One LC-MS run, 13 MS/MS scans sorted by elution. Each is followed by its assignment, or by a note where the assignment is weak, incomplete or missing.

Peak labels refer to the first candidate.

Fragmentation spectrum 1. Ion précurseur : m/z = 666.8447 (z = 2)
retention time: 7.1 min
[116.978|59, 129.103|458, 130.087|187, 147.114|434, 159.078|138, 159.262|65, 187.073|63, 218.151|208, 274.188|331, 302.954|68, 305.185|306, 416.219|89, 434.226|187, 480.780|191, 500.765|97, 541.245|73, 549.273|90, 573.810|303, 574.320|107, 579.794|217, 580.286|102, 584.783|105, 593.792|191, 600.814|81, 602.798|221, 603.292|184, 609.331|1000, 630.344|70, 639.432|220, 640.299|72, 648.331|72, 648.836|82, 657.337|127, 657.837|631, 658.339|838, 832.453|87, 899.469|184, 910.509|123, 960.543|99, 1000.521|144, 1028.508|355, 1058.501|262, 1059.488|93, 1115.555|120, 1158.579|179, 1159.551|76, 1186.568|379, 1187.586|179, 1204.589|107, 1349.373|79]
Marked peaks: none
Leading candidate: none found

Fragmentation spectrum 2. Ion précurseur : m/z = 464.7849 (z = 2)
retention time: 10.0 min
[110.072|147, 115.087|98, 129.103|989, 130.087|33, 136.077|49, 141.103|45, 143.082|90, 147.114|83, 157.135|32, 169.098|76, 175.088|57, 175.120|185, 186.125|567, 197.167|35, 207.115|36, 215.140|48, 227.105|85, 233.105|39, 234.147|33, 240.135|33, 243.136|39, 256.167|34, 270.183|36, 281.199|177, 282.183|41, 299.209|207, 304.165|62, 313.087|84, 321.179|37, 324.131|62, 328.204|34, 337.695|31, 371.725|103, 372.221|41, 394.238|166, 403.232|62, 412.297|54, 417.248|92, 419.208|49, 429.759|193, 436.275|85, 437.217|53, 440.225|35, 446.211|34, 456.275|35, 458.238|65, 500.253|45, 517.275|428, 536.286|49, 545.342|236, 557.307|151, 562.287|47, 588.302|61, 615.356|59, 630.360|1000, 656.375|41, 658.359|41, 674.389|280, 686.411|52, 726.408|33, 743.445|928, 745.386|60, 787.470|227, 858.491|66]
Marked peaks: 169.098 is b2-NH3 | 175.120 is y1 | 186.125 is b2 | 281.199 is b3-H2O | 282.183 is b3-NH3 | 299.209 is b3 | 304.165 is y2 | 403.232 is y3 | 412.297 is b4 | 436.275 is y7++ | 456.275 is precursor-NH3++ | 500.253 is y4-NH3 | 517.275 is y4 | 630.360 is y5 | 743.445 is y6
Leading candidate: GKILNVER
Estimated confidence: firm
Share of listed intensity explained: 47%; Bonds covered: 7 of 7; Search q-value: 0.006
Likely also present: AALEKLER (2+, m/z 465.28): 143.082 is b2 | 256.167 is b3 | 417.248 is y3 | 545.342 is y4 | 674.389 is y5 | 787.470 is y6

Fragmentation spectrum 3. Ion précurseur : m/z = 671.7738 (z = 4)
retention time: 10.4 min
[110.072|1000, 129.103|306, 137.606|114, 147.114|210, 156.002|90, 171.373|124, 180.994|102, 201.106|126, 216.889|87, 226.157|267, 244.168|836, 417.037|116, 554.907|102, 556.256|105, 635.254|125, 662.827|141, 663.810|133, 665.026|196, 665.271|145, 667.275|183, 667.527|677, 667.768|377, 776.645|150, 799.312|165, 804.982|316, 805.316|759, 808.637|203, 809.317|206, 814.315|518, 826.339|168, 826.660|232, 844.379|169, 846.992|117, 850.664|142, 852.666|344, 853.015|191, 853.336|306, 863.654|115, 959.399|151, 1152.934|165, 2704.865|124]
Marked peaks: none
Leading candidate: not identified

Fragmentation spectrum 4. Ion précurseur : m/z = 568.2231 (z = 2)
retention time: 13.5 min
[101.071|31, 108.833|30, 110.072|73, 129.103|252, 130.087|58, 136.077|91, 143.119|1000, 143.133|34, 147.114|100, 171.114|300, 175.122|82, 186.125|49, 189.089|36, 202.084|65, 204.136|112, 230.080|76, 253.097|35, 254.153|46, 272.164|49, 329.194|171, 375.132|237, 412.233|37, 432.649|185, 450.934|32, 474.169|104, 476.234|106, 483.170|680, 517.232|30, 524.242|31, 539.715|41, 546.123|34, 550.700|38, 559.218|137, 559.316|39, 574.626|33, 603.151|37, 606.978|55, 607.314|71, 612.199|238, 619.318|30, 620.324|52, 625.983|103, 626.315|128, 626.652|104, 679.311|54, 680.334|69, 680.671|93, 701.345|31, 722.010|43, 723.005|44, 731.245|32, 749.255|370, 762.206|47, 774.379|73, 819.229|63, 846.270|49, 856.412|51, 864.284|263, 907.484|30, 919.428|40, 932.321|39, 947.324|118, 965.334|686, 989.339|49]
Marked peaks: none
Leading candidate: unknown

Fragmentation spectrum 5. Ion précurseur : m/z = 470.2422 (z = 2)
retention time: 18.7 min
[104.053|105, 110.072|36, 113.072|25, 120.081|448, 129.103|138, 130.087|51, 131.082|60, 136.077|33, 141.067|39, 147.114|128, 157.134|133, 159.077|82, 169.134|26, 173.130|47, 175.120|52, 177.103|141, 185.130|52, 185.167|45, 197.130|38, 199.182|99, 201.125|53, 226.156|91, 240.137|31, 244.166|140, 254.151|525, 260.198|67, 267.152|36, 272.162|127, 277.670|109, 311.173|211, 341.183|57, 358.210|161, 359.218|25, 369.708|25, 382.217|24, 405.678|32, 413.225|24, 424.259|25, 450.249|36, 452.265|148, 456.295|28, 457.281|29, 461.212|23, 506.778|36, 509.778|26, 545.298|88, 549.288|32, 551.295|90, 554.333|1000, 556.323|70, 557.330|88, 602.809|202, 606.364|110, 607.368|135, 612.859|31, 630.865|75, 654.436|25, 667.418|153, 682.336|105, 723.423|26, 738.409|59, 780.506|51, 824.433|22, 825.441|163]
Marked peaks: 104.053 is imm. M | 120.081 is imm. F | 131.082 is a2 | 141.067 is b2-H2O | 159.077 is b2 | 175.120 is y1 | 240.137 is b3-H2O | 450.249 is y4 | 551.295 is y5 | 682.336 is y6
Leading candidate: GTVMTGFAR
Estimated confidence: fair

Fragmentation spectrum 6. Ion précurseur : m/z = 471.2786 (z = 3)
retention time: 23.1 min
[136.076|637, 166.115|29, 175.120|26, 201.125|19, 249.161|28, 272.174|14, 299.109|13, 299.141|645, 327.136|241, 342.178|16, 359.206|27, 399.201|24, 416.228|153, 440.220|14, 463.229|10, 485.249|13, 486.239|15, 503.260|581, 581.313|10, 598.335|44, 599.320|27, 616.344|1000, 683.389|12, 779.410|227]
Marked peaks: 166.115 is y2++ | 175.120 is y1 | 598.335 is y5-H2O | 599.320 is y5-NH3 | 616.344 is y5 | 683.389 is b6
Leading candidate: RNLVAELGLDRR
Estimated confidence: tentative

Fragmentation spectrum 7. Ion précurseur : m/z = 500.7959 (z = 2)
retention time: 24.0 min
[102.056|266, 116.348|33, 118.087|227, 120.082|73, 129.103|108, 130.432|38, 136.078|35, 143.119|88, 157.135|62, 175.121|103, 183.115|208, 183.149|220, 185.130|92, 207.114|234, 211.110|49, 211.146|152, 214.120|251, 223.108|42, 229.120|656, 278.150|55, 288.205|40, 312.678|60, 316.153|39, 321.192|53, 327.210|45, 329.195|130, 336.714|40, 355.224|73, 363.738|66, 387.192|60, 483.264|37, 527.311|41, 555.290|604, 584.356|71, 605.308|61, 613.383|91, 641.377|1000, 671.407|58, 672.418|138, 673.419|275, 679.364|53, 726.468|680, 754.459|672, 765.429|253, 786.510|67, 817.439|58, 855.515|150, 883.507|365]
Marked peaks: none
Leading candidate: no confident match

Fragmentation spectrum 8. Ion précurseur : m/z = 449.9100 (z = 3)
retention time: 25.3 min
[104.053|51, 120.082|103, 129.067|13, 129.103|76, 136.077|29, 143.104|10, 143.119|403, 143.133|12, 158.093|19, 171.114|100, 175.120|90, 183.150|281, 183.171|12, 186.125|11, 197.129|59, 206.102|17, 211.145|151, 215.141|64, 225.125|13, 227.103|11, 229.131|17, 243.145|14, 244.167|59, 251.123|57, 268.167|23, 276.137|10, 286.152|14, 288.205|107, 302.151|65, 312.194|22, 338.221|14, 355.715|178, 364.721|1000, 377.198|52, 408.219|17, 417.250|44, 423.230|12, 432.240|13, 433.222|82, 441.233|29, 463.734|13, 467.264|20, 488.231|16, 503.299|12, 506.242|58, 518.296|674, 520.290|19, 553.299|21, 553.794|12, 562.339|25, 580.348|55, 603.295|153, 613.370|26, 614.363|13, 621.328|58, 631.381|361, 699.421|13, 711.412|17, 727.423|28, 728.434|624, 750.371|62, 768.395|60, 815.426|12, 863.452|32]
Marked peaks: 104.053 is imm. M | 120.082 is imm. F | 158.093 is y1-NH3 | 175.120 is y1 | 215.141 is a2 | 225.125 is b2-H2O | 302.151 is y5++ | 377.198 is y3 | 467.264 is b5-H2O | 488.231 is y4-H2O | 506.242 is y4 | 553.299 is y10++ | 580.348 is b6-H2O | 603.295 is y5 | 727.423 is b7-H2O | 750.371 is y6 | 863.452 is y7
Leading candidate: ELGGKLFPEAMR
Estimated confidence: firm
Share of listed intensity explained: 16%; Bonds covered: 7 of 11; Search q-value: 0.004

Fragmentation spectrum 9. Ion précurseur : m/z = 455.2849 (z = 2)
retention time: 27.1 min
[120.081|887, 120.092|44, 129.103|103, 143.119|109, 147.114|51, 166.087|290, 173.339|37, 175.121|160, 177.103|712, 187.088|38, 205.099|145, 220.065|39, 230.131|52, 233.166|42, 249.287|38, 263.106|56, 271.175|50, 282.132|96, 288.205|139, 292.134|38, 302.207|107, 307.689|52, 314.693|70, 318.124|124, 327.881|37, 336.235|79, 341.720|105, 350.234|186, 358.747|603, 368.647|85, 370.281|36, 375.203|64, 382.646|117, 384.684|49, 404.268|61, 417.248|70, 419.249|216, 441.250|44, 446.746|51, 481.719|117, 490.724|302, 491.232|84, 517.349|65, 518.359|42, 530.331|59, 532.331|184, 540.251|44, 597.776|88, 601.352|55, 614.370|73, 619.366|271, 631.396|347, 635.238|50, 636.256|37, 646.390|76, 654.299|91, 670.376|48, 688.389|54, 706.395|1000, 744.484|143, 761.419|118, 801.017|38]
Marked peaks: none
Leading candidate: none found

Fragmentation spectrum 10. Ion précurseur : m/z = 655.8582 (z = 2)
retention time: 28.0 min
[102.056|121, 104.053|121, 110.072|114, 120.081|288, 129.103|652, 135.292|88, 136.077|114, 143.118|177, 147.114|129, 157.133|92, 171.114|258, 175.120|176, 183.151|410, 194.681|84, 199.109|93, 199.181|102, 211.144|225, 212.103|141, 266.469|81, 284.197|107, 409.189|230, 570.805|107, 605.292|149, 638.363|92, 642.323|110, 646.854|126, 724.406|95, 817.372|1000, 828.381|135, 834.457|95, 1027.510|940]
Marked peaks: 102.056 is imm. E | 143.118 is a2 | 171.114 is b2 | 175.120 is y1 | 183.151 is internal-LP-CO | 211.144 is internal-LP | 284.197 is b3 | 409.189 is y7++ | 570.805 is y10++ | 605.292 is y5 | 646.854 is precursor-H2O++ | 817.372 is y7 | 1027.510 is y9
Leading candidate: GILPIPDTEEAR
Estimated confidence: fair

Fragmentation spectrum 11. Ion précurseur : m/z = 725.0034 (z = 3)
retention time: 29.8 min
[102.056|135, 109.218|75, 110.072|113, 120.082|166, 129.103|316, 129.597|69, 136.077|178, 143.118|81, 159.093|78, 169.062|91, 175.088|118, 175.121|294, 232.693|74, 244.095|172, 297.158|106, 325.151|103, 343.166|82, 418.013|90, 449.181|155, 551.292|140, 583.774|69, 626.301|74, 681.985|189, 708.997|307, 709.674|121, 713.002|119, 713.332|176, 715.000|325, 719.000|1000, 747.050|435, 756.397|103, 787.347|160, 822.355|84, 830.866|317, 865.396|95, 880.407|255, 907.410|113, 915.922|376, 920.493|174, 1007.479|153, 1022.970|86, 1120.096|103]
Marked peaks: none
Leading candidate: no reliable match

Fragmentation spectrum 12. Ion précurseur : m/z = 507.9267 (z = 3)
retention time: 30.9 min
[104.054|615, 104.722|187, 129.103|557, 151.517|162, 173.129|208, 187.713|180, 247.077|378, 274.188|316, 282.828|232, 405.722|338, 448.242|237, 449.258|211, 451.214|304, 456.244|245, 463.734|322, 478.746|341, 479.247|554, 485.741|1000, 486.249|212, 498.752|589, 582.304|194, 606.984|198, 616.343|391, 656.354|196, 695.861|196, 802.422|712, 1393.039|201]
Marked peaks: 104.054 is imm. M | 247.077 is b2 | 274.188 is y2 | 616.343 is y6 | 695.861 is y12++ | 802.422 is y7
Leading candidate: MDIMTKWGGLDVR
Estimated confidence: good
Share of listed intensity explained: 28%; Bonds covered: 5 of 12; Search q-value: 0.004

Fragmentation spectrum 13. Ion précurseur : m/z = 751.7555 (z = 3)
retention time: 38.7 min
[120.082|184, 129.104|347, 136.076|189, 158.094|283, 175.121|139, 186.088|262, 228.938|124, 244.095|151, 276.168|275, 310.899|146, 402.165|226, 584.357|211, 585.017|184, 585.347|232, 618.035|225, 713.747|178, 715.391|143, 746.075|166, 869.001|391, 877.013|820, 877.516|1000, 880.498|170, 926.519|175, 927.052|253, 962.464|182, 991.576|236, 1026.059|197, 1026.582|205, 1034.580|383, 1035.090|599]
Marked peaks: 120.082 is imm. F | 158.094 is a2 | 175.121 is y1 | 186.088 is b2 | 402.165 is b4 | 584.357 is y9++ | 715.391 is y11++ | 746.075 is precursor-NH3+++ | 877.013 is y14++ | 877.516 is y14++ M+1 | 1026.059 is y17-NH3++ | 1034.580 is y17++ | 1035.090 is y17++ M+1
Leading candidate: NASEVPLLFDLLREREVPR
Estimated confidence: good
Share of listed intensity explained: 56%; Bonds covered: 6 of 18; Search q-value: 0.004

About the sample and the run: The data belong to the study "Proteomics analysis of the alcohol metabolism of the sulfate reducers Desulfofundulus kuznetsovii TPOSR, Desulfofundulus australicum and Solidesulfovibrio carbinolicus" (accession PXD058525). Conditions of this sample: material: cells; genotype: wild type; treatment: electron donor: ethanol; dose: 20 mM; medium: sulfate basal medium with cobalt and vitamin B12; time: mid-exponential phase. enzyme=trypsin. Spectra from Orbitrap Exploris 480, fragmentation method HCD.